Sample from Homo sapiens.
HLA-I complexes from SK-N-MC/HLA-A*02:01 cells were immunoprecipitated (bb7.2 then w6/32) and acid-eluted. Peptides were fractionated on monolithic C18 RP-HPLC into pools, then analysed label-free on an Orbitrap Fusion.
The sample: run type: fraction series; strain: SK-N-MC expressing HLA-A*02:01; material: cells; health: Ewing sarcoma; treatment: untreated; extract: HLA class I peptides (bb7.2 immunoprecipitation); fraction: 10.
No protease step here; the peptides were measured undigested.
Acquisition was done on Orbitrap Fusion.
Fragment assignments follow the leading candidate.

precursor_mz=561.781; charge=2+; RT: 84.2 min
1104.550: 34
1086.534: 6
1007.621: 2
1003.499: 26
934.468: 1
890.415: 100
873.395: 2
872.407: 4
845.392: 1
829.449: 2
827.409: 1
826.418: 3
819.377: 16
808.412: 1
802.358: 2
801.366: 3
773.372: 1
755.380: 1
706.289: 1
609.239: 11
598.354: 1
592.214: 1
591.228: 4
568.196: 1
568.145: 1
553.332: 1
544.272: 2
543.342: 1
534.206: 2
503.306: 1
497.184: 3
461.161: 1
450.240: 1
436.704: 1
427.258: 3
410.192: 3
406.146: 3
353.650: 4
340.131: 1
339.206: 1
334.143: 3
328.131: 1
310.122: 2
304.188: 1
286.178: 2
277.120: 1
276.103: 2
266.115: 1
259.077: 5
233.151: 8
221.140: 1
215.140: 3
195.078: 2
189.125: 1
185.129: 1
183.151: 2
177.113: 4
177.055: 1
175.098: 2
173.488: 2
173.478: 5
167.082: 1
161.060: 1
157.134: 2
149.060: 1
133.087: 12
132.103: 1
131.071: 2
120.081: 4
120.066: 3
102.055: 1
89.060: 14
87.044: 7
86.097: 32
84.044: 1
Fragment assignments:
immonium E-H2O	84.044
immonium L/I	86.097
y(1)-H2O	102.055
y(1)	120.066
immonium F	120.081
int LA-CO	157.134
int LA	185.129
y(2)-H2O	215.140
y(2)	233.151
b(2)-NH3	259.077
b(2)	276.103
int FE	277.120
y(3)-H2O	286.178
y(3)	304.188
int FEG	334.143
int GPLA	339.206
b(3)-NH3	406.146
b(4)-H2O	534.206
b(5)-H2O	591.228
b(5)-NH3	592.214
b(5)	609.239
b(6)	706.289
b(7)-CH4SO	755.380
b(7)-H2O	801.366
b(7)	819.377
b(8)-CH4SO	826.418
y(8)-H2O	829.449
b(8)-H2O	872.407
b(8)-NH3	873.395
b(8)	890.415
b(9)	1003.499
Plausible peptides: {"QM[Oxidation]FEGPLALT": "almost certain, 99%"}
Molecular formula: C50H79N11O16S | Theoretical neutral mass: 1121.5427 Da | Bond coverage: 6 of 9 | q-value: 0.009 | Protein: Threonylcarbamoyl-AMP synthase (YRDC, Q86U90) | Protein positions: 185-194 | Protein's organism: Homo sapiens | Observed mass: 1121.547 Da